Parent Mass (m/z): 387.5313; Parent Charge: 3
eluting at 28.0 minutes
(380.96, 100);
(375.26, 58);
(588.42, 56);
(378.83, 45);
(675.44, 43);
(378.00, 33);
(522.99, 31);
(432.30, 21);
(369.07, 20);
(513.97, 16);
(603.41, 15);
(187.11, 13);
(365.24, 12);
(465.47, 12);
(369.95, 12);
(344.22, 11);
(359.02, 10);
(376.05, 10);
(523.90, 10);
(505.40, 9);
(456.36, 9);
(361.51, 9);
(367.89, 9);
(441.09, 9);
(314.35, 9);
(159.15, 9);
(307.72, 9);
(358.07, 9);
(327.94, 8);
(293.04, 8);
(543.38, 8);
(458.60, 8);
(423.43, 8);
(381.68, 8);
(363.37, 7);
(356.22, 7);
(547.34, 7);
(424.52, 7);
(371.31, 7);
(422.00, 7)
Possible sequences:
1. KEGLDADGLDK (95%)
Mods: none | Elemental formula: C48H81N13O20 | Theoretical neutral mass: 1159.5721 Da | Error: -0.0 ppm | Backbone bonds with an ion: 4 of 10 | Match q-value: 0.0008 | From protein: Acetate kinase (ackA, Q18B36) | Protein's organism: Clostridioides difficile | Measured neutral mass: 1159.572 Da
Fragment assignments: {"y3": 375.26, "y4": 432.30, "y5": 547.34, "b5": 543.38, "b6²⁺": 307.72, "b7²⁺": 365.24, "b7-H2O²⁺": 356.22, "parent-H2O³⁺": 381.68}

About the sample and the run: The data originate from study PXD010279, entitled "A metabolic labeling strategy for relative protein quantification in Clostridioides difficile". Species sampled: Clostridioides difficile 630. Experimental condition: strain: 630Δerm; material: cells; extract: cytosolic protein fraction; medium: brain heart infusion (BHI) complex medium; time: late exponential phase; internal standard: 15N-labelled cells grown on 15N-CDCM. Cleaved with trypsin. The mass spectrometer used was LTQ Orbitrap Velos, with CID as the fragmentation method. Expect fragment mass errors of up to 0.5 m/z.